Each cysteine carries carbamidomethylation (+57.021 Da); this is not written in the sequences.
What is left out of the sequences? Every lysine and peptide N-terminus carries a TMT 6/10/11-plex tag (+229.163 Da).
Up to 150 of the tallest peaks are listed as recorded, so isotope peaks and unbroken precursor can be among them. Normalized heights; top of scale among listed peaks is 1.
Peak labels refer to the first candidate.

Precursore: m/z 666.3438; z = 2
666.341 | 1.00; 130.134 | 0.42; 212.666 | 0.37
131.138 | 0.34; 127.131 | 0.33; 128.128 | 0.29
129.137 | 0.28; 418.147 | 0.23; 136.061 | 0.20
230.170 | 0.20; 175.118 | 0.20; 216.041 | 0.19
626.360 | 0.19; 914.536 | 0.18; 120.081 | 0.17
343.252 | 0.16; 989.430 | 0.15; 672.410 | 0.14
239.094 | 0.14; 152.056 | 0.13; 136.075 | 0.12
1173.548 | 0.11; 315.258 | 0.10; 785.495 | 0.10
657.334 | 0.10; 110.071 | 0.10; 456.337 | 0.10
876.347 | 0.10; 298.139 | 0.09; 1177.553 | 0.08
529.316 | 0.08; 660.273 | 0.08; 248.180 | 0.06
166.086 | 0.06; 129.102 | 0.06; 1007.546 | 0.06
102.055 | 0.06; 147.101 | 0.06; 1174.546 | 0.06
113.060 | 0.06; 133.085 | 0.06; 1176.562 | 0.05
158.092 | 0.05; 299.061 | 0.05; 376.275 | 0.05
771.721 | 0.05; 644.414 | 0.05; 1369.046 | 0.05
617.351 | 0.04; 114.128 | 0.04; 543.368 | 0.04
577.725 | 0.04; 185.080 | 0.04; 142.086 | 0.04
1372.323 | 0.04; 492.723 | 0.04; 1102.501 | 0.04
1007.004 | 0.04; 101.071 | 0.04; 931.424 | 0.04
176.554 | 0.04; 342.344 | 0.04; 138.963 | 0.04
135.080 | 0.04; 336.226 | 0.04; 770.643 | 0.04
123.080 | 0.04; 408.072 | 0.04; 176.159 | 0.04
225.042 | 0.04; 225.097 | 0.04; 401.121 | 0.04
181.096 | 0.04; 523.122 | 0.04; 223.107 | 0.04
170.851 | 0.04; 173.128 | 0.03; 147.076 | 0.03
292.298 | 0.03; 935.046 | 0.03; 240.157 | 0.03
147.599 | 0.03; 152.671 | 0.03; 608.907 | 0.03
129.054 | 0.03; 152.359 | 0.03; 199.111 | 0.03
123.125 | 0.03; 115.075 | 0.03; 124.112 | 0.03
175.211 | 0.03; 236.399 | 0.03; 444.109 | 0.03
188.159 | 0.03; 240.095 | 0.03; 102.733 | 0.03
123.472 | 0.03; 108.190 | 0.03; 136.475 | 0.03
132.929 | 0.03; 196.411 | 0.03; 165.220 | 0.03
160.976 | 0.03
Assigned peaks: 175.118 y1 | 418.147 y2 | 660.273 y4 | 876.347 y6 | 989.430 y7 | 343.252 b1 | 456.337 b2 | 543.368 b3 | 672.410 b4 | 785.495 b5 | 914.536 b6 | 158.092 y1-NH3 | 401.121 y2-NH3 | 315.258 a1 | 644.414 a4 | 617.351 parent-H3PO4 2+ | 657.334 parent-H2O 2+ | 666.341 parent 2+ | 102.055 immonium E | 136.075 immonium Y | 216.041 immonium Y(ph) | 230.170 whole tag | 127.131 tag reporter | 128.128 tag reporter | 129.137 tag reporter | 130.134 tag reporter | 131.138 tag reporter
Best match: LISEIEY[+79.9663]R
Probability correct: 99%
Modified residues: phosphorylation on Y7 | Molecular formula: C54[13C]4H96N12[15N]O20P | Mass error: -0.5 ppm | Explained intensity: 55% | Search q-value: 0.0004 | Taxon: Homo sapiens | Observed mass: 1330.673 Da | Order not fixed by the main ion series: none

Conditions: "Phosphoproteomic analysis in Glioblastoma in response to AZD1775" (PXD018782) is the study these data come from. Species: Homo sapiens. Sample details: strain: patient-derived xenograft line GBM12; material: glioblastoma xenograft tumour tissue; health: glioblastoma; method: TMT5plex labelling. Proteolysis was carried out with trypsin. Precursors were fragmented using HCD.